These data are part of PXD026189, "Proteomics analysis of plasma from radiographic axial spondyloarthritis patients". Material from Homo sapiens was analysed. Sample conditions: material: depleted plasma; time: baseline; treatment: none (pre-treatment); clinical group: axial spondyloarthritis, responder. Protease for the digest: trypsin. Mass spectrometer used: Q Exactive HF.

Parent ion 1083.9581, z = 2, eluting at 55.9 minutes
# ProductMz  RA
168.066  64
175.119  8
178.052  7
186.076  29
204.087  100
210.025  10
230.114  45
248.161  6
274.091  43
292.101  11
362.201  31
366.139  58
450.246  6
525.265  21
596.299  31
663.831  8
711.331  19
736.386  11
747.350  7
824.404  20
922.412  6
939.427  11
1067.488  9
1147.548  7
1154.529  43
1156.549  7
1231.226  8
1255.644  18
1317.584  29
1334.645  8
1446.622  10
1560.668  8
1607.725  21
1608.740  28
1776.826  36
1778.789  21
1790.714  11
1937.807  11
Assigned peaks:
mz,ion
230.11,b2
248.16,y2
362.20,y3
525.27,y4
596.30,y5
711.33,y6
824.40,y7
922.41,y8-NH3
939.43,y8
1067.49,y9
1154.53,y10
1317.58,y11
1446.62,y12
1560.67,y13
1790.71,y15
1937.81,y16
Suggested sequence: TQFN(deam)N(deam)NEYSQDLDAYNTK
Estimated confidence: 0.80
Alternatives: TQFN(deam)NN(deam)EYSQDLDAYNTK [0.10]; TQFNN(deam)N(deam)EYSQDLDAYNTK [0.10]
The site of the modification is ambiguous.
Protein match: Apolipoprotein B-100 (APOB, P04114); Species: Homo sapiens; Precursor neutral mass: 2165.902 Da